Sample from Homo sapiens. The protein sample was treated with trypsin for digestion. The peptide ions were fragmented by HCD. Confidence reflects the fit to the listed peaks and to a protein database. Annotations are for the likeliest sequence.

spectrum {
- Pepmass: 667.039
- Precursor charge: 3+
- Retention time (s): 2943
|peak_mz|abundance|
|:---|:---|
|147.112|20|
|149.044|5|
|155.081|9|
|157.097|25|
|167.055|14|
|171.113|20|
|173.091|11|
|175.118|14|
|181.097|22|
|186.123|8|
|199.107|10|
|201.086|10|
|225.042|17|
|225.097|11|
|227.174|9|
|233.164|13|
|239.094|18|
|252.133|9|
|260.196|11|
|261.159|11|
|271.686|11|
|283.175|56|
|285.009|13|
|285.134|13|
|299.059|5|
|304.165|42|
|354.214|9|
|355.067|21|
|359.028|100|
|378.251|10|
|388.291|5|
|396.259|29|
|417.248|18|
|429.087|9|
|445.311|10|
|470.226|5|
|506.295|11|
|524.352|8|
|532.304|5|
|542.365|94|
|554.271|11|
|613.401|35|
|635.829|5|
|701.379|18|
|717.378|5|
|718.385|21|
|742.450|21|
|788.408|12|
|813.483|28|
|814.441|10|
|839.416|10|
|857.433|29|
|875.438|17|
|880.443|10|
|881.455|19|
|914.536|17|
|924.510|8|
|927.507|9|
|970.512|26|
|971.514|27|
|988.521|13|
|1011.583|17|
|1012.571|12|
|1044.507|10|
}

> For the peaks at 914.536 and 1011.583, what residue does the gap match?
The gap equals 97.047 and corresponds to proline (P), which has a residue mass of 97.053.

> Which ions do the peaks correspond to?
y1 +K	147.112
y2 +L	260.196
y3 +K	388.291
y4 +G	445.311
y5 +P	542.365
y5++	271.686
y6 +A	613.401
y7 +E	742.450
y8 +A	813.483
y9 +T	914.536
y10 +P	1011.583
y10++	506.295
b1 +[Carbamyl]-L	157.097
b2 +F	304.165
b3 +I	417.248
b5 +FH	701.379
b6 +S	788.408
b7 +S	875.438
b8 +L	988.521
b7-H2O	857.433
b8-H2O	970.512
PG internal	155.081
PT-CO internal	171.113
TA internal	173.091
PT-H2O internal	181.097
GK internal	186.123
PT internal	199.107
AE internal	201.086
HS internal	225.097
FI-CO internal	233.164
FI internal	261.159
PGK internal	283.175
FH internal	285.134
APGK internal	354.214
PGKL internal	396.259
PTAEA internal	470.226
b8-H2O M+1	971.514

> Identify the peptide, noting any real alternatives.
[Carbamyl]-LFIFHSSLPTAEAPGKLK (99%)

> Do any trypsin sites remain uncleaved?
Yes, 1: after K16.